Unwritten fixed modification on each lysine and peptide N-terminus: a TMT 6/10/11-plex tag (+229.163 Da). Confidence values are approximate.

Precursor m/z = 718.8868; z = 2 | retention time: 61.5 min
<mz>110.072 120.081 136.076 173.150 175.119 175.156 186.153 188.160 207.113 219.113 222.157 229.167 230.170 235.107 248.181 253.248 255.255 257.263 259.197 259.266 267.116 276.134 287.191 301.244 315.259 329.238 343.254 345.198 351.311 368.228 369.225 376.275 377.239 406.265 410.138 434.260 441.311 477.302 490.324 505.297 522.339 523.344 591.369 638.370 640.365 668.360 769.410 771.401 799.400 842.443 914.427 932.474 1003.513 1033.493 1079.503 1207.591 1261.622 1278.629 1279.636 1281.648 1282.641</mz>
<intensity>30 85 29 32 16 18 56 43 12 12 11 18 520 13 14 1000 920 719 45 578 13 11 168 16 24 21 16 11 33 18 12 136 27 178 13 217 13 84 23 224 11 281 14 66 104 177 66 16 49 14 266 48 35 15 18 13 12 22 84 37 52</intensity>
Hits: {"GFAYMDFK": "99%"}
Modifications: only the fixed ones | Chemical formula: C63[13C]8H103N11[15N]2O16S | Precursor mass error: +1.0 ppm | Cleavages seen: 7 of 7 | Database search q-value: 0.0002 | Residues the ladder does not order: none
Labelled peaks: immonium F 120.081 | immonium Y 136.076 | intact tag 230.170 | a(1) 259.197 | b(1) 287.191 | y(1) 376.275 | a(2) 406.265 | internal-YMD 410.138 | b(2) 434.260 | a(3) 477.302 | b(3) 505.297 | y(2) 523.344 | y(3) 638.370 | a(4) 640.365 | b(4) 668.360 | y(4) 769.410 | a(5) 771.401 | b(5) 799.400 | b(6) 914.427 | y(5) 932.474 | y(6) 1003.513

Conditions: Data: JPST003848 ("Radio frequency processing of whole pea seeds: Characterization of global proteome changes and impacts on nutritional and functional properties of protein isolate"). Species of origin: Lathyrus oleraceus subsp. oleraceus. Sample conditions: material: seed protein isolate. Digestion enzyme: trypsin. The instrument in this experiment was Q Exactive.